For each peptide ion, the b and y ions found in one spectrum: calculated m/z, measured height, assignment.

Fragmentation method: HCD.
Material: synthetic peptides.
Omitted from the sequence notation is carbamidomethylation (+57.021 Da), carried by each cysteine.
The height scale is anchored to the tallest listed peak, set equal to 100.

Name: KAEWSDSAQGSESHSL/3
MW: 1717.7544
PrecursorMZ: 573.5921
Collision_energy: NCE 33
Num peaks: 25
110.071 26 imm. H
132.102 31 y1
200.139 10 b2
219.134 10 y2
301.650 3 b5^2
329.182 23 b3
330.153 6 y6^2
356.193 33 y3
359.164 3 b6^2
402.680 11 b7^2
422.693 4 y8^2
438.198 5 b8^2
443.225 37 y4
515.261 19 b4
530.738 4 b10^2
572.267 19 y5
574.254 18 b11^2
602.293 14 b5
659.299 24 y6
716.321 100 y7
717.320 69 b6
804.352 48 b7
844.380 13 y8
875.389 40 b8
1003.448 4 b9

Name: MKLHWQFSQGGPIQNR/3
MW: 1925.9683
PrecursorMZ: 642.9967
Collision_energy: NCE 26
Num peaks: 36
175.119 11 y1
260.143 2 b2
289.162 5 y2
314.182 32 y5^2
342.693 7 y6^2
371.204 5 y7^2
373.227 3 b3
412.715 8 b6^2
417.220 23 y3
435.233 8 y8^2
478.749 9 y9^2
486.250 18 b7^2
510.286 16 b4
529.766 20 b8^2
552.283 2 y10^2
593.795 29 b9^2
616.313 3 y11^2
622.306 14 b10^2
627.357 45 y5
650.816 20 b11^2
684.379 32 y6
696.365 10 b5
709.352 8 y12^2
741.400 100 y7
755.885 2 b13^2
777.882 6 y13^2
824.424 11 b6
834.424 10 y14^2
869.459 29 y8
898.471 3 y15^2
956.491 23 y9
971.492 11 b7
1058.524 11 b8
1103.559 11 y10
1186.583 3 b9
1300.625 6 b11

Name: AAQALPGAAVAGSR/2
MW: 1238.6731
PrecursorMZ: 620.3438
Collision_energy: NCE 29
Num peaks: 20
143.081 2 b2
175.119 1 y1
271.140 15 b3
319.172 1 y3
342.177 27 b4
390.210 1 y4
393.217 4 y9^2
449.759 1 y10^2
455.261 10 b5
489.278 1 y5
549.307 1 y12^2
552.314 1 b6
560.315 1 y6
631.352 1 y7
680.373 1 b8
688.374 3 y8
785.426 100 y9
898.510 7 y10
969.548 6 y11
1097.606 1 y12

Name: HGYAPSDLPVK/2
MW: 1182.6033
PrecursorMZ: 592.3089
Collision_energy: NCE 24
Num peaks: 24
147.113 22 y1
195.088 87 b2
246.181 3 y2
343.234 64 y3
358.151 49 b3
364.654 2 b7^2
378.219 1 y7^2
421.196 11 b8^2
429.188 55 b4
456.318 100 y4
469.722 14 b9^2
519.256 2 b10^2
526.241 1 b5
571.345 2 y5
613.273 2 b6
658.377 2 y6
728.300 87 b7
755.430 55 y7
826.467 45 y8
841.384 61 b8
938.437 2 b9
989.530 62 y9
1037.505 22 b10
1046.552 79 y10

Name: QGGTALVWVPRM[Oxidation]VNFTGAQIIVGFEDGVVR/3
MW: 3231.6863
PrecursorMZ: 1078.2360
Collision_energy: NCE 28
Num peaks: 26
175.119 38 y1
186.087 11 b2
243.109 10 b3
344.156 15 b4
415.194 15 b5
430.277 83 y4
528.278 23 b6
545.304 15 y5
627.346 14 b7
674.347 9 y6
813.425 16 b8
821.415 23 y7
878.437 100 y8
887.459 14 b16^2
912.494 13 b9
951.488 8 b18^2
977.505 89 y9
1090.589 80 y10
1161.107 68 y21^2
1203.673 34 y11
1210.641 31 y22^2
1303.681 64 y23^2
1344.702 16 b25^2
1445.276 9 y26^2
1459.790 18 y14
1560.838 13 y15

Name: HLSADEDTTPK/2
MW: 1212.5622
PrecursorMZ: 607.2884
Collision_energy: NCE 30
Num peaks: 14
147.113 12 y1
244.166 60 y2
251.150 90 b2
446.261 17 y4
524.246 10 b5
534.236 16 b10^2
690.330 8 y6
768.316 19 b7
869.364 9 b8
876.395 10 y8
963.427 100 y9
970.411 26 b9
1067.464 13 b10
1076.511 25 y10

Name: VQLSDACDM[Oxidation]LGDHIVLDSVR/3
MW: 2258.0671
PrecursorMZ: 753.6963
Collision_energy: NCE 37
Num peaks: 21
175.119 34 y1
228.134 100 b2
274.187 6 y2
341.218 10 b3
361.219 68 y3
469.775 7 y8^2
476.246 22 y4
555.799 4 y10^2
589.330 33 y5
612.341 7 y11^2
685.858 7 y12^2
688.399 52 y6
801.483 25 y7
823.387 6 y14^2
858.906 6 y15^2
938.542 38 y8
959.935 6 y17^2
1016.477 6 y18^2
1053.569 11 y9
1110.590 44 y10
1223.674 16 y11

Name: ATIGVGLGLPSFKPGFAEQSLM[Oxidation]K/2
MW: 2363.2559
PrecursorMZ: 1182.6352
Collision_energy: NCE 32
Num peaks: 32
147.113 7 y1
173.092 13 b2
286.176 4 b3
294.148 44 y2
343.198 85 b4
407.232 16 y3
442.266 29 b5
494.264 22 y4
499.287 33 b6
612.372 13 b7
622.323 16 y5
669.393 45 b8
751.365 12 y6
782.477 22 b9
791.900 22 y14^2
822.403 12 y7
848.442 5 y15^2
876.953 9 y16^2
933.495 6 y17^2
962.006 10 y18^2
979.523 5 b20^2
1011.540 6 y19^2
1026.492 6 y9
1040.051 8 y20^2
1096.593 8 y21^2
1123.545 100 y10
1251.640 13 y11
1398.709 6 y12
1485.741 6 y13
1582.793 95 y14
1752.899 16 y16
1923.004 9 y18